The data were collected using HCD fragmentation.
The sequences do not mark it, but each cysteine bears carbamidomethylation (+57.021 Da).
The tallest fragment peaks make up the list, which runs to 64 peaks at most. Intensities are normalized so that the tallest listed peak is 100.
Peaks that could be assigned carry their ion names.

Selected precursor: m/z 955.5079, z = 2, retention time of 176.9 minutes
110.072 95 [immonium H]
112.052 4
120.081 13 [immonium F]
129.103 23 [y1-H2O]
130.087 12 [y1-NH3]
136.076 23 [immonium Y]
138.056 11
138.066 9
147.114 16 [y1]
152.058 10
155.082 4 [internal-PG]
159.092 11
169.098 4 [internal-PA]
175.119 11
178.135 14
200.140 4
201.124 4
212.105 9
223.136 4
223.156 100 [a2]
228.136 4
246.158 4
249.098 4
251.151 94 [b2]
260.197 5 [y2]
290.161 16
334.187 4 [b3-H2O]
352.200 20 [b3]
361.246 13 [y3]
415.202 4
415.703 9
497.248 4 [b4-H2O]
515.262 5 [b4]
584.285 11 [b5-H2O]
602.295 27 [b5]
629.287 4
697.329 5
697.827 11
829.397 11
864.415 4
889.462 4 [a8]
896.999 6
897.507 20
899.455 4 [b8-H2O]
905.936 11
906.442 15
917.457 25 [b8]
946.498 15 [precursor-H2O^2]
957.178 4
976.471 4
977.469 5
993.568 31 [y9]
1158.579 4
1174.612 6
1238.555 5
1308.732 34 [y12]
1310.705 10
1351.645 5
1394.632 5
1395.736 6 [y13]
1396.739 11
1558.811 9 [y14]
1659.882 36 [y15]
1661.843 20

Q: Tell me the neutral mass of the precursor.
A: The value is 1909.001 Da, the product of (m/z − 1.00728) and 2.

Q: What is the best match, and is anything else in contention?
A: HITYSPAFPGTYTITIK
Chance of being right: 99%